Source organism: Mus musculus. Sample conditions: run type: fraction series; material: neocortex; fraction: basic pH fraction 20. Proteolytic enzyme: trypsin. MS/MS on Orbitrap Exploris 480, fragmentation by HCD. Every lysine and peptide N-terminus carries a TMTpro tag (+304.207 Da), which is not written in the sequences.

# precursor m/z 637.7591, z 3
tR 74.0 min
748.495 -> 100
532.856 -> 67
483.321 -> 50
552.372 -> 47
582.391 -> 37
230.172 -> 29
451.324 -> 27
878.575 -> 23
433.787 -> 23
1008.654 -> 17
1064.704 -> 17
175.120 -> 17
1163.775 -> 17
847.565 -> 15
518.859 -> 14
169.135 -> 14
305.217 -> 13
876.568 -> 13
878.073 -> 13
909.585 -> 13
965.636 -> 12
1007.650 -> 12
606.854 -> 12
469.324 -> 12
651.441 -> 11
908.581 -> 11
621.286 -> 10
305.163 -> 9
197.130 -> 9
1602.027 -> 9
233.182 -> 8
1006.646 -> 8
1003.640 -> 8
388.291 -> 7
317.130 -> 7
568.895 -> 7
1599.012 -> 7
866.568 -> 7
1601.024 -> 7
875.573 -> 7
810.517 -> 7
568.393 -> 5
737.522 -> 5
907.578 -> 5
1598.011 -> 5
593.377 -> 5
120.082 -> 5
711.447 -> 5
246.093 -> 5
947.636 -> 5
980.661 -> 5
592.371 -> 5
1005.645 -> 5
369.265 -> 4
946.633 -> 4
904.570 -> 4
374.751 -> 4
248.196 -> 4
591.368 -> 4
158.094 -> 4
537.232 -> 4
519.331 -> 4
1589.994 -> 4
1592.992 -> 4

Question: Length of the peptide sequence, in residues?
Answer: The peptide has 9 residues.

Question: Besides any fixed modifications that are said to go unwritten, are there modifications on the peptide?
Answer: No, none.

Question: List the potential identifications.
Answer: KEVVVPVTK
How sure: confident, 99%

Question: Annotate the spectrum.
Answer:
  451.324 y1 +K
  552.372 y2 +T
  651.441 y3 +V
  748.495 y4 +P
  374.751 y4^2
  847.565 y5 +V
  946.633 y6 +V
  737.522 b1 +K
  369.265 b1^2
  866.568 b2 +E
  433.787 b2^2
  965.636 b3 +V
  483.321 b3^2
  1064.704 b4 +V
  532.856 b4^2
  1163.775 b5 +V
  582.391 b5^2
  169.135 internal VP-CO
  197.130 internal VP
  305.217 cleaved tag
  947.636 y6+i